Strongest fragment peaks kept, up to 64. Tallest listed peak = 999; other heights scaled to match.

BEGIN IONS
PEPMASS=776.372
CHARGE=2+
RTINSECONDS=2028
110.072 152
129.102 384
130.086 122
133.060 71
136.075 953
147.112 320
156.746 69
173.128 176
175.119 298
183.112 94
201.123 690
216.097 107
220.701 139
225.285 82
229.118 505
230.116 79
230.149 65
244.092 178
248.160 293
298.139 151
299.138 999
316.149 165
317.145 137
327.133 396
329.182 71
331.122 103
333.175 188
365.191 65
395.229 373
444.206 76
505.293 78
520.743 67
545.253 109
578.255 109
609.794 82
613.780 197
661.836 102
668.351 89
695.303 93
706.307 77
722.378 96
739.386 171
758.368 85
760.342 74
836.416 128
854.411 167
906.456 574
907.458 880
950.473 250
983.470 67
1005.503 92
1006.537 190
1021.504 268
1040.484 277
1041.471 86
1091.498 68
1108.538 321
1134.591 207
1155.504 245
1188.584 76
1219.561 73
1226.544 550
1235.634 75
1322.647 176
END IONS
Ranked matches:
1) LSDQSANNNNVFTK (prob. 99%)
Formula: C64H102N20O25 | Monoisotopic mass: 1550.7325 Da | Intensity explained: 31% | Bonds covered: 10 of 13 | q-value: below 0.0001 | Source protein: Tax1-binding protein 1 (TAX1BP1, Q86VP1) | Location: 466-479 | Organism: Homo sapiens | Measured neutral mass: 1550.729 Da | Residues the ladder does not order: L1-S2, N9-V11
Peak annotations:
- y1-H2O, 129.102
- y1-NH3, 130.086
- y1, 147.112
- a2, 173.128
- b2-H2O, 183.112
- b2, 201.123
- y2-H2O, 230.149
- y2, 248.160
- b3-H2O, 298.139
- b3, 316.149
- int SDQ, 331.122
- y3, 395.229
- b4, 444.206
- y11-H2O²⁺, 609.794
- y6, 722.378
- y7, 836.416
- y8, 950.473
- y9, 1021.504
- y10-NH3, 1091.498
- y10, 1108.538
- y11-NH3, 1219.561

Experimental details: The sample is from Homo sapiens. Sample conditions: strain: HEK293; material: cell lysate; extract: GFP-Trap affinity pull-down. Digest: trypsin. These are HCD spectra acquired on Q Exactive HF-X.